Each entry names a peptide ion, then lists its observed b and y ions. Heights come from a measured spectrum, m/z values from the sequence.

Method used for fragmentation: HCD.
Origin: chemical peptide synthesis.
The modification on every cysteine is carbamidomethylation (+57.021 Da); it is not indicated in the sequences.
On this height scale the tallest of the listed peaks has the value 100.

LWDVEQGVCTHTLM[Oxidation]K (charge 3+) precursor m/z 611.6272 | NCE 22
300.171, 17 [b2];
415.198, 5 [b3];
514.266, 2 [b4];
531.757, 3 [y9^2+];
595.786, 5 [y10^2+];
660.308, 12 [y11^2+];
709.842, 13 [y12^2+];
767.355, 100 [y13^2+];
828.389, 1 [b7];
860.395, 19 [y14^2+];
906.417, 1 [y7];
1062.507, 1 [y9]

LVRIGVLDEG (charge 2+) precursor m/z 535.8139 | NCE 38
205.082, 9 [y2];
213.160, 8 [b2];
270.187, 6 [b5^2+];
319.721, 2 [b6^2+];
320.109, 10 [y3];
369.261, 23 [b3];
433.193, 1 [y4];
433.777, 3 [b8^2+];
482.345, 7 [b4];
498.298, 2 [b9^2+];
539.366, 20 [b5];
638.435, 79 [b6];
751.519, 42 [b7];
858.468, 16 [y8];
866.546, 100 [b8];
957.536, 3 [y9]

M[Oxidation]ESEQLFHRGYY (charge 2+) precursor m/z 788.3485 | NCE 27
182.081, 5 [y1];
277.085, 45 [b2];
345.145, 13 [y2];
364.117, 17 [b3];
402.166, 3 [y3];
493.160, 13 [b4];
542.272, 5 [y8^2+];
558.267, 57 [y4];
587.769, 32 [b9^2+];
606.793, 7 [y9^2+];
616.280, 24 [b10^2+];
621.218, 19 [b5];
650.309, 58 [y10^2+];
695.326, 92 [y5];
697.812, 72 [b11^2+];
714.831, 9 [y11^2+];
734.303, 24 [b6];
842.394, 100 [y6];
881.371, 8 [b7];
955.478, 57 [y7];
1018.430, 13 [b8];
1083.537, 39 [y8];
1174.531, 3 [b9];
1212.580, 23 [y9];
1231.552, 2 [b10];
1299.612, 44 [y10];
1428.654, 5 [y11]

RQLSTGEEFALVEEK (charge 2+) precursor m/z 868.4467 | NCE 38
147.113, 35 [y1];
276.155, 29 [y2];
386.701, 6 [b7^2+];
398.251, 9 [b3];
405.198, 12 [y3];
451.222, 18 [b8^2+];
485.283, 9 [b4];
504.266, 13 [y4];
524.757, 9 [b9^2+];
560.275, 14 [b10^2+];
643.352, 9 [b6];
772.395, 27 [b7];
901.437, 100 [b8];
1048.506, 34 [b9];
1119.543, 77 [b10];
1232.627, 49 [b11];
1331.695, 15 [b12];
1460.738, 15 [b13]

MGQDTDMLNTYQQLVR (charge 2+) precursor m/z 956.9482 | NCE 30
175.119, 33 [y1];
189.069, 9 [b2];
274.187, 18 [y2];
317.128, 21 [b3];
387.271, 19 [y3];
432.155, 22 [b4];
515.330, 24 [y4];
533.202, 6 [b5];
643.389, 32 [y5];
648.229, 16 [b6];
779.270, 9 [b7];
806.452, 36 [y6];
907.500, 51 [y7];
1021.543, 100 [y8];
1134.627, 65 [y9];
1265.667, 41 [y10];
1380.694, 33 [y11];
1481.742, 20 [y12];
1596.769, 14 [y13]

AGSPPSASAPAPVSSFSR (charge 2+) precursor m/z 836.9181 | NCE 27
313.151, 1 [b4];
497.235, 2 [b6];
568.273, 6 [b7];
583.283, 2 [y5];
655.305, 3 [b8];
680.846, 2 [y14^2+];
726.342, 7 [b9];
729.373, 100 [y15^2+];
772.889, 4 [y16^2+];
779.405, 6 [y7];
894.432, 1 [b11];
947.495, 28 [y9];
1018.532, 7 [y10];
1105.564, 14 [y11];
1176.601, 4 [y12];
1177.585, 1 [b14];
1263.633, 3 [y13];
1360.686, 11 [y14]

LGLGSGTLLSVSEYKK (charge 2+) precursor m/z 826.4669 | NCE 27
147.113, 26 [y1];
171.113, 11 [b2];
275.208, 23 [y2];
284.197, 7 [b3];
341.218, 9 [b4];
428.250, 10 [b5];
438.271, 22 [y3];
485.272, 4 [b6];
567.314, 14 [y4];
586.320, 10 [b7];
612.845, 4 [y11^2+];
654.346, 36 [y5];
656.361, 18 [y12^2+];
684.872, 77 [y13^2+];
699.404, 18 [b8];
741.414, 77 [y14^2+];
753.414, 23 [y6];
769.925, 76 [y15^2+];
812.488, 12 [b9];
840.446, 100 [y7];
953.530, 82 [y8];
998.588, 4 [b11];
1066.614, 48 [y9];
1167.662, 29 [y10];
1214.663, 4 [b13];
1224.683, 59 [y11];
1311.715, 38 [y12];
1368.737, 63 [y13];
1377.726, 5 [b14];
1538.842, 4 [y15]

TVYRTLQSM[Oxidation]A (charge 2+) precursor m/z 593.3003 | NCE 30
201.123, 45 [b2];
237.090, 26 [y2];
324.122, 40 [y3];
431.743, 10 [b7^2+];
452.181, 7 [y4];
475.259, 8 [b8^2+];
520.288, 12 [b4];
621.336, 7 [b5];
734.420, 38 [b6];
822.414, 8 [y7];
862.478, 100 [b7];
949.510, 29 [b8];
985.477, 65 [y8]

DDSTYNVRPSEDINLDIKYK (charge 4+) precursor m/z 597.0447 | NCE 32
147.113, 26 [y1];
231.061, 100 [b2];
276.181, 10 [y4^2+];
310.176, 35 [y2];
318.093, 12 [b3];
390.237, 9 [y6^2+];
438.271, 26 [y3];
447.258, 16 [y7^2+];
503.800, 15 [y8^2+];
551.355, 40 [y4];
563.977, 5 [y14^3+];
601.992, 11 [y15^3+];
656.346, 18 [y16^3+];
666.382, 75 [y5];
669.351, 4 [y11^2+];
690.029, 6 [y17^3+];
717.877, 14 [y12^2+];
719.039, 6 [y18^3+];
779.466, 43 [y6];
795.928, 9 [y13^2+];
845.462, 16 [y14^2+];
893.509, 69 [y7];
902.484, 54 [y15^2+];
984.015, 43 [y16^2+];
1006.593, 5 [y8]

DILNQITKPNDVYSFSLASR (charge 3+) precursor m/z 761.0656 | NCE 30
175.119, 9 [y1];
229.118, 77 [b2];
262.151, 8 [y2];
333.188, 16 [y3];
342.202, 26 [b3];
446.272, 17 [y4];
456.245, 14 [b4];
533.304, 46 [y5];
584.304, 26 [b5];
626.830, 11 [b11^2+];
678.333, 34 [y12^2+];
680.373, 46 [y6];
697.388, 14 [b6];
742.381, 34 [y13^2+];
767.405, 87 [y7];
792.904, 40 [y14^2+];
798.436, 9 [b7];
849.446, 36 [y15^2+];
913.476, 26 [y16^2+];
918.462, 6 [b16^2+];
930.468, 100 [y8];
970.497, 63 [y17^2+];
1010.523, 7 [b18^2+];
1027.039, 30 [y18^2+];
1029.536, 13 [y9];
1144.563, 6 [y10];
1252.653, 8 [b11];
1258.606, 3 [y11];
1351.722, 6 [b12];
1355.659, 57 [y12];
1483.754, 6 [y13];
1584.802, 3 [y14]

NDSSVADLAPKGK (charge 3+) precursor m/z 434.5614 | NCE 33
147.113, 5 [y1];
204.134, 16 [y2];
215.145, 9 [y4^2+];
230.077, 22 [b2];
250.663, 5 [y5^2+];
307.205, 6 [y6^2+];
317.109, 2 [b3];
332.229, 8 [y3];
364.719, 5 [y7^2+];
400.237, 17 [y8^2+];
429.282, 100 [y4];
449.771, 5 [y9^2+];
493.287, 2 [y10^2+];
500.319, 33 [y5];
613.403, 20 [y6];
689.274, 2 [b7];
728.430, 27 [y7];
799.467, 45 [y8];
898.536, 6 [y9]

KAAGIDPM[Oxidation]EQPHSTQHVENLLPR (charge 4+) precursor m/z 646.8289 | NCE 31
110.071, 19 [immonium H];
175.119, 2 [y1];
200.139, 5 [b2];
271.176, 2 [b3];
272.172, 8 [y2];
385.256, 6 [y3];
441.282, 5 [b5];
465.223, 2 [b9^2+];
489.280, 6 [y8^2+];
498.340, 3 [y4];
509.939, 5 [y13^3+];
556.309, 21 [b6];
582.274, 6 [b16^3+];
612.383, 17 [y5];
615.297, 2 [b17^3+];
644.651, 2 [y16^3+];
647.349, 100 [y11^2+];
653.362, 2 [b7];
658.311, 3 [b18^3+];
677.002, 24 [y17^3+];
696.325, 3 [b19^3+];
715.344, 7 [y18^3+];
715.879, 5 [y12^2+];
741.425, 32 [y6];
764.405, 34 [y13^2+];
795.725, 40 [y21^3+];
800.397, 4 [b8];
804.378, 12 [b15^2+];
819.404, 6 [y22^3+];
840.494, 12 [y7];
872.907, 4 [b16^2+];
892.956, 5 [y15^2+];
929.440, 4 [b9];
966.473, 2 [y16^2+];
977.553, 5 [y8];
1015.000, 10 [y17^2+];
1057.498, 4 [b10];
1072.513, 4 [y18^2+];
1293.691, 4 [y11];
1527.803, 2 [y13]

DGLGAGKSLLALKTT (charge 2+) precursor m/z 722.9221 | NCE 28
120.066, 18 [y1];
221.113, 18 [y2];
286.140, 14 [b3];
343.161, 7 [b4];
349.208, 32 [y3];
414.198, 11 [b5];
456.761, 4 [b10^2+];
462.292, 14 [y4];
492.280, 11 [b11^2+];
533.329, 7 [y5];
580.356, 14 [y12^2+];
599.315, 11 [b7];
612.869, 7 [b13^2+];
636.898, 4 [y13^2+];
663.393, 100 [b14^2+];
665.409, 36 [y14^2+];
686.347, 7 [b8];
799.431, 11 [b9];
912.515, 18 [b10];
983.552, 36 [b11];
1031.646, 11 [y10];
1096.636, 54 [b12];
1159.704, 7 [y12];
1224.731, 11 [b13]

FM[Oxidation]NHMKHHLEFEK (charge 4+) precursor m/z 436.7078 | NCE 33
147.113, 100 [y1];
273.610, 4 [b4^2+];
276.155, 24 [y2];
295.111, 6 [b2];
333.179, 4 [y5^2+];
398.188, 6 [b9^3+];
400.206, 4 [y9^3+];
401.708, 75 [y6^2+];
409.154, 3 [b3];
423.224, 42 [y3];
441.202, 10 [b10^3+];
445.892, 18 [y10^3+];
470.238, 32 [y7^2+];
483.907, 20 [y11^3+];
490.225, 4 [b11^3+];
532.919, 41 [y12^3+];
533.240, 26 [b12^3+];
540.237, 7 [b8^2+];
546.213, 9 [b4];
552.266, 50 [y4];
596.779, 8 [b9^2+];
599.805, 19 [y9^2+];
661.300, 21 [b10^2+];
665.350, 44 [y5];
668.335, 19 [y10^2+];
725.356, 5 [y11^2+];
734.834, 7 [b11^2+];
802.409, 25 [y6];
939.468, 11 [y7];
1067.563, 3 [y8]